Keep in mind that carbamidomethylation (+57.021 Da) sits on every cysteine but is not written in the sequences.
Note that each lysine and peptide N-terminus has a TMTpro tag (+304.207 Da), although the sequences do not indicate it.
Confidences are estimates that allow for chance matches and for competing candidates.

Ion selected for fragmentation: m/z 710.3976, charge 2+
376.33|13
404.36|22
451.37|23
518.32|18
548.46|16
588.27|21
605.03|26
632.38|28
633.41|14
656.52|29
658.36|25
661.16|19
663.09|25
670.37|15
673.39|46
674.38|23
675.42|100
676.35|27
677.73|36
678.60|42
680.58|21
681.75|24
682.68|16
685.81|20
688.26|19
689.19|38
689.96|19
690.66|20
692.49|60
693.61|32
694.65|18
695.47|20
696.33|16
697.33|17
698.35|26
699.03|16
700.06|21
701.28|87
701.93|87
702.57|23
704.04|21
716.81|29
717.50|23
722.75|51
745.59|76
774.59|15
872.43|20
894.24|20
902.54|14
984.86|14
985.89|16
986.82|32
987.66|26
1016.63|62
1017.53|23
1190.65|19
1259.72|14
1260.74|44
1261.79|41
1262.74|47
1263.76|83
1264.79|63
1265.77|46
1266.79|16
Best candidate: VNNIPSQSTR
Certainty: 90%
Lower-ranked matches: n/a
Elemental formula: C53[13C]7H103N17[15N]2O20
Theoretical neutral mass: 1418.7802 Da
Error: +0.3 ppm
Bonds covered: 4 of 9
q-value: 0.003
Protein: Breast cancer type 1 susceptibility protein (BRCA1, P38398)
Protein positions: 1234-1243
Taxon: Homo sapiens
Measured neutral mass: 1418.781 Da
Peak assignments: {"675.42": "y6", "701.28": "p-H2O(2+)", "745.59": "b4", "1016.63": "y9", "632.38": "b3", "676.35": "y6 13C", "658.36": "y6-NH3", "717.50": "a4", "1017.53": "y9 13C", "404.36": "b1", "518.32": "b2", "633.41": "b3 13C", "902.54": "y8", "376.33": "a1"}

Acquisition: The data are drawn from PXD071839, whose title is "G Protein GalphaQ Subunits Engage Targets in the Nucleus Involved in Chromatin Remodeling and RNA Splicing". The sample originates from Homo sapiens. The sample: strain: HEK293A; material: cells; extract: streptavidin pulldown of biotinylated proteins; multiplexed conditions: Galphaq(Q209L)-TurboID, Galphaq(wild type)-TurboID, TurboID-CaaX control. Proteins were cut into peptides with trypsin. Precursors were fragmented using CID; instrument: Orbitrap Fusion. Low-resolution MS/MS; allow 0.5 m/z on fragment masses.